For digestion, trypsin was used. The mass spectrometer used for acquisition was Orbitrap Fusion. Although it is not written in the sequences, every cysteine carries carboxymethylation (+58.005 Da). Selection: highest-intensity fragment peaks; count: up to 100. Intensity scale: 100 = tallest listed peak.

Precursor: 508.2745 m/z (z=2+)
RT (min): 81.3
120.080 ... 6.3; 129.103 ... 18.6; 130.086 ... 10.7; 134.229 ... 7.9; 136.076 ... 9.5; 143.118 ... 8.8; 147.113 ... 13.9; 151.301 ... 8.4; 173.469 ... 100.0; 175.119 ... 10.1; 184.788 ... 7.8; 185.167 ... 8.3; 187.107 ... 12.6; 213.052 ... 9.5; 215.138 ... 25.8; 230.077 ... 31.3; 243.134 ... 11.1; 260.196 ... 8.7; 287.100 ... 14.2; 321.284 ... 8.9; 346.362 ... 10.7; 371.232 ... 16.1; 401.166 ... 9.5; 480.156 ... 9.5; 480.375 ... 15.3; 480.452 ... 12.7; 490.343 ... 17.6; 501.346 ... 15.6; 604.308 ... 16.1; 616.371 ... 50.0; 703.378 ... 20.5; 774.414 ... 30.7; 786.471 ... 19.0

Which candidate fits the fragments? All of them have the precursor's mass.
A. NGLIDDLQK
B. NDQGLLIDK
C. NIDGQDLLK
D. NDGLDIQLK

D

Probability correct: 99%
Marked peaks: [(129.103, "y1-H2O"), (130.086, "y1-NH3"), (147.113, "y1"), (213.052, "b2-NH3"), (230.077, "b2"), (260.196, "y2"), (287.100, "b3"), (371.232, "y3-NH3"), (401.166, "int DGLD"), (501.346, "y4"), (616.371, "y5"), (786.471, "y7")]